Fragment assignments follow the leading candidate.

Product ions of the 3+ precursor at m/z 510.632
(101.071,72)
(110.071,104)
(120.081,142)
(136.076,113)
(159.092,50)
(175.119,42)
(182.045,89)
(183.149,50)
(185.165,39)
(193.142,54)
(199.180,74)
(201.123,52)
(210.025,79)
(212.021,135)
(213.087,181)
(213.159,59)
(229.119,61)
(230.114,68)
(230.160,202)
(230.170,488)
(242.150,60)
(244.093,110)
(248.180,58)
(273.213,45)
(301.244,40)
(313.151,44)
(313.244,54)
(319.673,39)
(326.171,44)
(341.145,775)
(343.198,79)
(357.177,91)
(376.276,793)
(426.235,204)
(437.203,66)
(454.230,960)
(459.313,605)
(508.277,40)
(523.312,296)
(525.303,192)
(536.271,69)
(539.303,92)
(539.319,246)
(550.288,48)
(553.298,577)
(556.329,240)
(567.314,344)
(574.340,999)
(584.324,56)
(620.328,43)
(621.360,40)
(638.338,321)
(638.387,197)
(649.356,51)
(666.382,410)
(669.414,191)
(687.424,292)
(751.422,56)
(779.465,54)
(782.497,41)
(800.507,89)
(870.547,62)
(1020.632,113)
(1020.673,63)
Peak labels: 574.340 -> y3-64, 454.230 -> b4, 376.276 -> y1, 341.145 -> int PDQ, 459.313 -> y2-64, 553.298 -> int PDQLV, 230.170 -> cleaved tag, 666.382 -> b6, 567.314 -> b5, 638.338 -> y3, 523.312 -> y2, 687.424 -> y4-64, 539.319 -> a5, 426.235 -> a4, 638.387 -> a6, 357.177 -> int DQL, 800.507 -> y5-64, 101.071 -> Q immonium, 437.203 -> b4-17, 751.422 -> y4, 779.465 -> b7, 649.356 -> b6-17, 183.149 -> a2, 550.288 -> b5-17, 326.171 -> b3, 620.328 -> y3-18, 319.673 -> y3^2
Leading candidate: IPDQLVILDM[Oxidation]K[TMT6plex]
Probability correct: 0.99
PTMs: oxidation on M10 and a TMT 6/10/11-plex tag on K11 | From protein: Transmembrane emp24 domain-containing protein 10 (TMED10, P49755) | Protein's organism: Homo sapiens | Order taken from the database: I1-D3

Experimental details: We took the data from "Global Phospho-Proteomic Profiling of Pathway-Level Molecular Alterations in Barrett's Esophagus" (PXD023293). Sample from Homo sapiens. The digest was prepared with trypsin. These spectra were measured on Q Exactive HF-X. The peak lists were processed by MaxQuant, which moves fragments of known charge to their 1+ m/z.